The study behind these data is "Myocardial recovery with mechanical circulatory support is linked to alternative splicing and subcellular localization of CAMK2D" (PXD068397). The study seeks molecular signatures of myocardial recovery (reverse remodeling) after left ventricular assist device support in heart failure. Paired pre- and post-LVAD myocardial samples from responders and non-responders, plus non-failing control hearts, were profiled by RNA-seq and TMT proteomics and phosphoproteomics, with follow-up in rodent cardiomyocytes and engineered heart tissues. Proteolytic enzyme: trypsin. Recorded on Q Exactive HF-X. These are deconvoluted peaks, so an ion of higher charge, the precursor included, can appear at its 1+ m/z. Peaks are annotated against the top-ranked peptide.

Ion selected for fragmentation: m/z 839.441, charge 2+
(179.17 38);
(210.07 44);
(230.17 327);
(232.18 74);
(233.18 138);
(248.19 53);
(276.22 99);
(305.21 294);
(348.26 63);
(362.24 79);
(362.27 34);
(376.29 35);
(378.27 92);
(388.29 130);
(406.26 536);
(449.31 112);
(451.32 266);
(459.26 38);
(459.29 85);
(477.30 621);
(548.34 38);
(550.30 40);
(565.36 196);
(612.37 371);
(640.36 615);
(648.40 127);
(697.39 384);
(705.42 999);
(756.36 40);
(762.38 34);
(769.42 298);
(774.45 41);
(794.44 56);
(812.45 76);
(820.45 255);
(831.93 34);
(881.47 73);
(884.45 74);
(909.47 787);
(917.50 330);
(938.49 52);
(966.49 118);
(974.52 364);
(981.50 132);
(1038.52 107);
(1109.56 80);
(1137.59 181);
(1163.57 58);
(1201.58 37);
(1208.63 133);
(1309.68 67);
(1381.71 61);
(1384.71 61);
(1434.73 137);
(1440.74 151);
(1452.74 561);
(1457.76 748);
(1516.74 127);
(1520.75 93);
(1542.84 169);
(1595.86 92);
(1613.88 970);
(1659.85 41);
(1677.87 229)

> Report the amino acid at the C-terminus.
Residue: lysine (K).

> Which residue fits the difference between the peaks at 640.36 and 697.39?
Gap 57.03: glycine (G), residue mass 57.02.

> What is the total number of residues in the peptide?
Number of residues: 10.

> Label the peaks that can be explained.
y1 +K[TMTpro] at 451.32, y2 +N at 565.36, y4 +GM[Oxidation] at 769.42, y5 +N[Deamidated] at 884.45, y6 +P at 981.50, y7 +G at 1038.52, y8 +Y at 1201.58, b1 +[TMTpro]-T at 406.26, b2 +A at 477.30, b3 +Y at 640.36, b4 +G at 697.39, b5 +P at 794.44, b6 +N[Deamidated] at 909.47, b7 +G at 966.49, y2-NH3 at 548.34, y3-CH4SO at 648.40, y4-CH4SO at 705.42, y5-CH4SO at 820.45, y6-CH4SO at 917.50, y7-CH4SO at 974.52, y8-CH4SO at 1137.59, y9-CH4SO at 1208.63, b2-H2O at 459.29, b9-CH4SO at 1163.57, a1 at 378.27, a2 at 449.31, a3 at 612.37, a6 at 881.47, a7 at 938.49, precursor at 1677.87, whole tag at 305.21

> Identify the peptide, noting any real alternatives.
[TMTpro]-TAYGPN[Deamidated]GM[Oxidation]NK[TMTpro]
Assignment confidence: 0.99

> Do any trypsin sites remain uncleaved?
No site was missed.